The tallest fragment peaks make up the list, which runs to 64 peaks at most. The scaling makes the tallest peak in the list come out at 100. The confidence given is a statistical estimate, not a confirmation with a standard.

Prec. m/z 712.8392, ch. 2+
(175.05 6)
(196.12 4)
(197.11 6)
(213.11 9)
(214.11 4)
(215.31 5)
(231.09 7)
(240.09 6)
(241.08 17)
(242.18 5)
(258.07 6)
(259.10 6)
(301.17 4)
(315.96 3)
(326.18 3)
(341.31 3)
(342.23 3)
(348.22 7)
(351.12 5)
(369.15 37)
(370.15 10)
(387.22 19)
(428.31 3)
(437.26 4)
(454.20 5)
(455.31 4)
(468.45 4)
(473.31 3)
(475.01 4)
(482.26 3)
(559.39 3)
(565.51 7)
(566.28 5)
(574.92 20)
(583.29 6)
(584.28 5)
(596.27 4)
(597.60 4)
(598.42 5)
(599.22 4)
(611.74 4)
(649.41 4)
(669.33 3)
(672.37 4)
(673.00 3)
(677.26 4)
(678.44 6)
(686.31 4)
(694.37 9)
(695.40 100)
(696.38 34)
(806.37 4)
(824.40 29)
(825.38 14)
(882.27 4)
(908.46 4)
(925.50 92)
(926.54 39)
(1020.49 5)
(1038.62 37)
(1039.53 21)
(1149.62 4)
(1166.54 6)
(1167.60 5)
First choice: EEQLTEPFFER (firm)
Modified residues: none | Formula: C64H93N15O22 | Calculated monoisotopic mass: 1423.6620 Da | Precursor mass error: +1.3 ppm | Matched intensity: 75% | Backbone bonds with an ion: 7 of 10 | Measured neutral mass: 1423.664 Da
Matched peaks: y1 = 175.05, a2 = 231.09, b2-H2O = 241.08, b2 = 259.10, y5^2 = 348.22, b3-H2O = 369.15, b3 = 387.22, b4-H2O = 482.26, y9-H2O^2 = 574.92, b5-H2O = 583.29, y4 = 598.42, y5-NH3 = 678.44, y5 = 695.40, y5 13C = 696.38, y6-H2O = 806.37, y6 = 824.40, y6 13C = 825.38, y7-NH3 = 908.46, y7 = 925.50, y7 13C = 926.54, y8-H2O = 1020.49, y8 = 1038.62, y8 13C = 1039.53, y9-NH3 = 1149.62, y9 = 1166.54, y9 13C = 1167.60

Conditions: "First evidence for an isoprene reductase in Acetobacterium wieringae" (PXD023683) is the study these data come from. Recorded for this sample: organism: enrichment culture (Acetobacterium wieringae and Comamonas sp.); material: cells; medium: H2/bicarbonate minimal medium; treatment: isoprene; time: 10 days. For digestion, trypsin was used. The measurements used Orbitrap Fusion Lumos as the mass spectrometer and HCD for fragmentation. Fragment masses are of low resolution, good to about 0.5 m/z.